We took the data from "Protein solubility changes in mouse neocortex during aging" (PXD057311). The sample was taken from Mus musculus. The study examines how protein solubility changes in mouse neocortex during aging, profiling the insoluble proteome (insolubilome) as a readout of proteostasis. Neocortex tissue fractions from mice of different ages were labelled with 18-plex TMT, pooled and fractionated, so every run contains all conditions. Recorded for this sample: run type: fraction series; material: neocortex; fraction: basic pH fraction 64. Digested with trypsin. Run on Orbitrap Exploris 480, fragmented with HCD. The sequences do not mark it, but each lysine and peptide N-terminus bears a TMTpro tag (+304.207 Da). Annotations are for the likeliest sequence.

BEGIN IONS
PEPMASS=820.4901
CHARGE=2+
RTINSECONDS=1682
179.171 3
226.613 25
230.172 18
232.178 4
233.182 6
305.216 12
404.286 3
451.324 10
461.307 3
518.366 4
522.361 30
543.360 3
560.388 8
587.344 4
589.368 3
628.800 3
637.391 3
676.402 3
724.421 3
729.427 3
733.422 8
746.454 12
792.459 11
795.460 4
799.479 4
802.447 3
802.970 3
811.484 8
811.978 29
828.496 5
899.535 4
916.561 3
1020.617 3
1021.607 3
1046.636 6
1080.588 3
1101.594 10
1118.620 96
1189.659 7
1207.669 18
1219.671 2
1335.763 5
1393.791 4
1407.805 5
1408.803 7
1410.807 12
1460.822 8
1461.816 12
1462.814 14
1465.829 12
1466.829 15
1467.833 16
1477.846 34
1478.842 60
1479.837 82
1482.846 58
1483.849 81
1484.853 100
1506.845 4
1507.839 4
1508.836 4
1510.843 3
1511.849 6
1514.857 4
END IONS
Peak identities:
451.324 y1
522.361 y2
637.391 y3
724.421 y4
795.460 y5
1080.588 y8
404.286 b1
560.388 b2
746.454 b4
916.561 b6
1118.620 b8
1189.659 b9
1219.671 y9-NH3
543.360 b2-NH3
729.427 b4-NH3
828.496 b5-NH3
899.535 b6-NH3
1101.594 b8-NH3
811.484 parent-H2O(2+)
811.978 parent-NH3(2+)
305.216 cleaved tag
Possible identities:
1. VRGEVASDAK: 0.99
PTMs: only the fixed ones | Mass error: +6.5 ppm | Matched intensity: 27% | Cleavages seen: 8 of 9 | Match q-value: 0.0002 | Protein: Galectin-1 (Lgals1, P16045) | Protein positions: 20-29 | Organism: Mus musculus | Observed mass: 1638.966 Da | Order not fixed by the main ion series: G3-E4